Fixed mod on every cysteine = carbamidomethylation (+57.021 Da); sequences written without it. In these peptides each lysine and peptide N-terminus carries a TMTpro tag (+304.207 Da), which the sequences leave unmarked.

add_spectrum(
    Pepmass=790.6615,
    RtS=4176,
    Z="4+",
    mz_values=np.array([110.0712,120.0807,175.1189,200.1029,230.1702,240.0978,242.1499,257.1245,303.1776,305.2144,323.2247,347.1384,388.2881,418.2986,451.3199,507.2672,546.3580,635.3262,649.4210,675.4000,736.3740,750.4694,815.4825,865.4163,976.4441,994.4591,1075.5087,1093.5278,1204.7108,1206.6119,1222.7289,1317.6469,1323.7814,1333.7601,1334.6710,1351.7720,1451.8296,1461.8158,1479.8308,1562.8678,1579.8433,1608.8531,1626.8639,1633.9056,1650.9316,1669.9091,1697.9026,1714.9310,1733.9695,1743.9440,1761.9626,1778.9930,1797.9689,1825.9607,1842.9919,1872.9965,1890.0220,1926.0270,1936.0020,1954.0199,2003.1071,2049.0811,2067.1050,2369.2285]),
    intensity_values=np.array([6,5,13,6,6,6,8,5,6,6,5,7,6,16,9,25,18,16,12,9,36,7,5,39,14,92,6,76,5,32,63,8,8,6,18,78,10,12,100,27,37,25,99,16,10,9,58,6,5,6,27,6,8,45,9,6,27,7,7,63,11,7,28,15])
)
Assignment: LQEDKEQM[+15.9949]AQQLVEETQGFQR
Match confidence: firm, 99%
Other contenders: none
Modified residues: oxidation on M8
Elemental formula: C122[13C]14H221N33[15N]4O46S
Matched intensity: 88%
Bond coverage: 18 of 20
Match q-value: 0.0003
Organism: Rattus norvegicus
Neutral mass: 3158.617 Da
Peak annotations:
  175.1189 y1
  303.1776 y2
  507.2672 y4
  635.3262 y5
  736.3740 y6
  865.4163 y7
  994.4591 y8
  1093.5278 y9
  1206.6119 y10
  1334.6710 y11
  418.2986 b1
  546.3580 b2
  675.4000 b3
  1222.7289 b5
  1351.7720 b6
  1479.8308 b7
  1626.8639 b8
  1697.9026 b9
  1825.9607 b10
  1954.0199 b11
  2067.1050 b12
  976.4441 y8-H2O
  1075.5087 y9-H2O
  1317.6469 y11-NH3
  1204.7108 b5-H2O
  1333.7601 b6-H2O
  1461.8158 b7-H2O
  1562.8678 b8-CH4SO
  1608.8531 b8-H2O
  1633.9056 b9-CH4SO
  1761.9626 b10-CH4SO
  1890.0220 b11-CH4SO
  1936.0020 b11-H2O
  2003.1071 b12-CH4SO
  2049.0811 b12-H2O
  1323.7814 a6
  1451.8296 a7
  1669.9091 a9
  1797.9689 a10
  1926.0270 a11
  200.1029 int(AQ)
  242.1499 int(QL)
  257.1245 int(QQ)
  347.1384 int(QM[+15.9949]A)
  120.0807 immonium F
  305.2144 tag ion

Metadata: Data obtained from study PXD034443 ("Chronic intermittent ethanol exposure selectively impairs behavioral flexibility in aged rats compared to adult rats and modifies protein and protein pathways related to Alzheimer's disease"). The sample material stems from Rattus norvegicus. Recorded for this sample: material: hippocampus; time: young adult (8 weeks old at start); tmt mix: ethanol gavage and water gavage rats; fraction: 18. Enzyme used for proteolysis: trypsin. Recorded on Q Exactive HF.